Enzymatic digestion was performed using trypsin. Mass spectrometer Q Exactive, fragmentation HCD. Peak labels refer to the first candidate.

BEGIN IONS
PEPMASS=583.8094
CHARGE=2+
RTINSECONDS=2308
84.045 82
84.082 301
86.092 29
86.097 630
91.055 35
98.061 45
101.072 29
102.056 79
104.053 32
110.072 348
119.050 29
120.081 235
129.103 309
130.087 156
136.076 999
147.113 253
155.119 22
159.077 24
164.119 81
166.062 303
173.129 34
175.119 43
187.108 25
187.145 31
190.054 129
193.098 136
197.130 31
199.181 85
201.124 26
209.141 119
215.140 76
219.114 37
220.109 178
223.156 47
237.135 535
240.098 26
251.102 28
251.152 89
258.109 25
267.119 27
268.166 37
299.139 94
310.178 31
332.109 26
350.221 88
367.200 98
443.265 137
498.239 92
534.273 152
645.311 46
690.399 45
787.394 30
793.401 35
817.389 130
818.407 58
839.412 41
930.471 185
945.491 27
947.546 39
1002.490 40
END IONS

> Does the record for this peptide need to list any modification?
Negative.

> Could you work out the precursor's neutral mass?
1165.604 Da, which is the difference m/z − 1.00728 multiplied by 2.

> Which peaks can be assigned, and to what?
- y1 +K, 147.113
- y2 +Y, 310.178
- y3 +G, 367.200
- y4 +M, 498.239
- y5 +F, 645.311
- y7 +TA, 817.389
- y8 +L, 930.471
- y9++ +H, 534.273
- b2 +VH, 237.135
- b3 +L, 350.221
- y1-H2O, 129.103
- y1-NH3, 130.087
- b9-H2O, 1002.490
- a2, 209.141
- int. LT-CO, 187.145
- int. LT-H2O, 197.130
- int. LT, 215.140
- int. AF, 219.114
- int. HL-CO, 223.156
- int. HL, 251.152
- imm. K-NH3, 84.082
- imm. L/I, 86.097
- imm. M, 104.053
- imm. H, 110.072
- imm. F, 120.081
- imm. Y, 136.076

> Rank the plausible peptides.
VHLTAFMGYK
Reliability: 99%

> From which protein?
Large ribosomal subunit protein uL3 (rpl3, P34113), residues 41 to 50.

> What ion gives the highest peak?
The ion imm. Y gives the peak at m/z 136.076; it corresponds to the immonium ion of tyrosine.

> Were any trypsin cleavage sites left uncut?
No, none.

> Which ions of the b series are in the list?
b2 and b3.